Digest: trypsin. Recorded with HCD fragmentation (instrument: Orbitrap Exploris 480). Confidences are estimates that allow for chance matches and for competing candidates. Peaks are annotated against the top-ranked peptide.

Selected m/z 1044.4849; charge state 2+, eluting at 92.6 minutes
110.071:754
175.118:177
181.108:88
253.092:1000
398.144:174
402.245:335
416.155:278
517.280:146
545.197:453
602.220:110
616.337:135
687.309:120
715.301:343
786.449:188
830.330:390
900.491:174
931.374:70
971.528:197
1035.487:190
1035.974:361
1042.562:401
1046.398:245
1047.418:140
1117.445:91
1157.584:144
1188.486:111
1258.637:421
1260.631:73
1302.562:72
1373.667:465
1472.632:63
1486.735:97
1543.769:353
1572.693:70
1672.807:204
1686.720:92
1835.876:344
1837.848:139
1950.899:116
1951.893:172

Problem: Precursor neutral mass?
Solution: (m/z − 1.00728) × 2 = 2086.955 Da.

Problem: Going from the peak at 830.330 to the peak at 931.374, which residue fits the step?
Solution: Observed difference: 101.044. Matching residue: threonine (T). Residue mass: 101.048.

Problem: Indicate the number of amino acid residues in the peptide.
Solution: The peptide has 19 residues.

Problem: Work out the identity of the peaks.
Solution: y1 +R (175.118), y3 +NL (402.245), y4 +D (517.280), y5 +V (616.337), y7 +GL (786.449), y8 +N (900.491), y9 +A (971.528), y10 +A (1042.562), y11 +D (1157.584), y12 +T (1258.637), y13 +D (1373.667), y14 +L (1486.735), y15 +G (1543.769), y16 +E (1672.807), y17 +Y (1835.876), y18 +D (1950.899), b2 +HD (253.092), b3 +Y (416.155), b4 +E (545.197), b5 +G (602.220), b6 +L (715.301), b7 +D (830.330), b8 +T (931.374), b9 +D (1046.398), b10 +A (1117.445), b11 +A (1188.486), b14 +NGL (1472.632), b16 +VD (1686.720), b3-H2O (398.144), a6 (687.309), prec-H2O++ (1035.487), prec-NH3++ (1035.974), imm(H) (110.071), y18 isotope (1951.893)

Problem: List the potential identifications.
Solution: HDYEGLDTDAANGLVDNLR
Estimated probability: 99%
Other contenders: nothing close

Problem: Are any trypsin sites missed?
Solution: It has none.